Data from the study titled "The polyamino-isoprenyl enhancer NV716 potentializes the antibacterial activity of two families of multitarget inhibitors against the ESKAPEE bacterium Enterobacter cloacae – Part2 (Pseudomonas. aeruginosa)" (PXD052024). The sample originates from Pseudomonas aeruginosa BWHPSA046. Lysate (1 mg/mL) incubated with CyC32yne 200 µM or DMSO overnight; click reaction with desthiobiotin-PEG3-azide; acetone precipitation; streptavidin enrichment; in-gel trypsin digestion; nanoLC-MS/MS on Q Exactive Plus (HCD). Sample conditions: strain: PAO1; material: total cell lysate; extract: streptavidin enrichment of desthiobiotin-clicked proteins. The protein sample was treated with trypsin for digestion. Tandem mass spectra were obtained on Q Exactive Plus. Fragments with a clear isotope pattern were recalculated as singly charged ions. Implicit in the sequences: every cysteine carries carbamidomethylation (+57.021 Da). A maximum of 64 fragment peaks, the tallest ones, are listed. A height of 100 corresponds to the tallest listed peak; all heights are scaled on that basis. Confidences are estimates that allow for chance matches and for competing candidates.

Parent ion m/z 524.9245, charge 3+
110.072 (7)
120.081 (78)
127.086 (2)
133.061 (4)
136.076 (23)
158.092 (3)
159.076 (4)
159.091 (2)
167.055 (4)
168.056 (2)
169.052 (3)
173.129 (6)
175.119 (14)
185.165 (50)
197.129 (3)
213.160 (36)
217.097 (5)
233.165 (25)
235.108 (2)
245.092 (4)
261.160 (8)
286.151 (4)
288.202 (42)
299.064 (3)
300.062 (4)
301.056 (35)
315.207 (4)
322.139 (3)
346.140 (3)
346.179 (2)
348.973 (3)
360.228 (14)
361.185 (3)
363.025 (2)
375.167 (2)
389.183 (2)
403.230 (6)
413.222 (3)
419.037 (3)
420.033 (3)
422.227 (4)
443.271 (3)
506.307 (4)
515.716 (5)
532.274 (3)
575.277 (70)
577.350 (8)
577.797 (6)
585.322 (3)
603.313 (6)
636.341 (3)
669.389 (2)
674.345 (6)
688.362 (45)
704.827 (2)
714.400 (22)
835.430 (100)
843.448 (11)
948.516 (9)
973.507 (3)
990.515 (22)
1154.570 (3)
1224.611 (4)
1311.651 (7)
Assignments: y1 at 175.119, y4 at 506.307, y5 at 577.350, y6 at 714.400, y7 at 843.448, y7 2+ at 422.227, y8 at 990.515, y10 at 1224.611, y11 at 1311.651, y1-NH3 at 158.092, y7-H2O 2+ at 413.222, y12-NH3 2+ at 704.827, b2-NH3 at 245.092, internal SAY at 322.139, imm. H at 110.072, imm. F at 120.081, imm. Y at 136.076
Peptide: FNSAYFEHAFLAR (confidence 98%)
Modified residues: none
Calculated monoisotopic mass: 1571.7521 Da
Intensity explained: 28%
Bond coverage: 8 of 12
Order not shown by the fragments: F1-N2, A4-Y5, F10-A12